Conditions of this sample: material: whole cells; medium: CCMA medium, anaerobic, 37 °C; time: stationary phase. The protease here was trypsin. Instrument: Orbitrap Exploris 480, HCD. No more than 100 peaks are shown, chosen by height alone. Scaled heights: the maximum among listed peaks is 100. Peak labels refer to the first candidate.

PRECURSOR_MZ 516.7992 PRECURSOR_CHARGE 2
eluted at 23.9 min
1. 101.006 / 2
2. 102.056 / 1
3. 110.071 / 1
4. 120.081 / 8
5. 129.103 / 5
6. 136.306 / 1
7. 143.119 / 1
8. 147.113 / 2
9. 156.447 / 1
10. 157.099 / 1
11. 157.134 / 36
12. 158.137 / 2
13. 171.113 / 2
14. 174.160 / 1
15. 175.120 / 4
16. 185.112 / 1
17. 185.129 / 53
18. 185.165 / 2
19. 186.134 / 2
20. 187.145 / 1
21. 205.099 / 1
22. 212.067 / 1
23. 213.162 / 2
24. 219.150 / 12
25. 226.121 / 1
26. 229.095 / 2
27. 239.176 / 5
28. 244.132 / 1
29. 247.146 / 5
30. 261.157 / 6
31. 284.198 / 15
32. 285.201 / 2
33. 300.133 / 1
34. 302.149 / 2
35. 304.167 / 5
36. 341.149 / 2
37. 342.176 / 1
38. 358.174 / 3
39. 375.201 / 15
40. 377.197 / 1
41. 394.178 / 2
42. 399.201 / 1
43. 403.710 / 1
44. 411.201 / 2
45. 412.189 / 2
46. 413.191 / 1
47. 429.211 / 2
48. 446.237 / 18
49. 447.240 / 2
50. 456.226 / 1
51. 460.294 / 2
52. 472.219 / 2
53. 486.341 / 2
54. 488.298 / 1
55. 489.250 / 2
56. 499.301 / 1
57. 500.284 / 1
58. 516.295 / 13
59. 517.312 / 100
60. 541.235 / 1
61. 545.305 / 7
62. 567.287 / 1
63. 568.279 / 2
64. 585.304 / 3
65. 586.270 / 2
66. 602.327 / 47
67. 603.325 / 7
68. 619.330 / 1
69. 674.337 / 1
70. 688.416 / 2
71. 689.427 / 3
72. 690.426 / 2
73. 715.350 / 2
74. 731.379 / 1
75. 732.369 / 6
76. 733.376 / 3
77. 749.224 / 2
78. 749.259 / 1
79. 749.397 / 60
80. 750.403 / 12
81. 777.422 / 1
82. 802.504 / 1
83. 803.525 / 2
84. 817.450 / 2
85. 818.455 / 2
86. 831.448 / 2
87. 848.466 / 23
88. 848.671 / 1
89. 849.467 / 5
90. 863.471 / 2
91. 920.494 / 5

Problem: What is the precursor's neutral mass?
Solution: 1031.584 Da, found by subtracting 1.00728 from the m/z and multiplying the difference by 2.

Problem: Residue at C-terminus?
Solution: Lysine, symbol K.

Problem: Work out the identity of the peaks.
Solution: y1 +K at 147.113, y2 +N at 261.157, y3 +N at 375.201, y4 +A at 446.237, y5 +V at 545.305, y6 +G at 602.327, y7 +F at 749.397, y8 +V at 848.466, b2 +AL at 185.129, b3 +V at 284.198, y1-H2O at 129.103, y2-NH3 at 244.132, y3-NH3 at 358.174, y4-NH3 at 429.211, y6-NH3 at 585.304, y7-NH3 at 732.369, a2 at 157.134, internal VA-CO at 143.119, internal GV at 157.099, internal VA at 171.113, internal LV-CO at 185.165, internal FG at 205.099, internal LV at 213.162, internal VF-CO at 219.150, internal NN at 229.095, internal VF at 247.146, internal ANN at 300.133, internal VFG at 304.167, internal GVAN at 342.176, internal VANN at 399.201, Imm-F at 120.081, a2 13C at 158.137, b2 13C at 186.134, b3 13C at 285.201, y4 13C at 447.240, y7-NH3 13C at 733.376, y7 13C at 750.403, y8 13C at 849.467

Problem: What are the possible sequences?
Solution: ALVFGVANNK
Certainty: 99%

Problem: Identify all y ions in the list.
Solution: y1, y2, y3, y4, y5, y6, y7 and y8.

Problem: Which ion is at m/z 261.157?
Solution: At m/z 261.157 the ion is y2, which denotes the last 2 residues (NK), charge 1+.

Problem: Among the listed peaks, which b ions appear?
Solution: b2 and b3.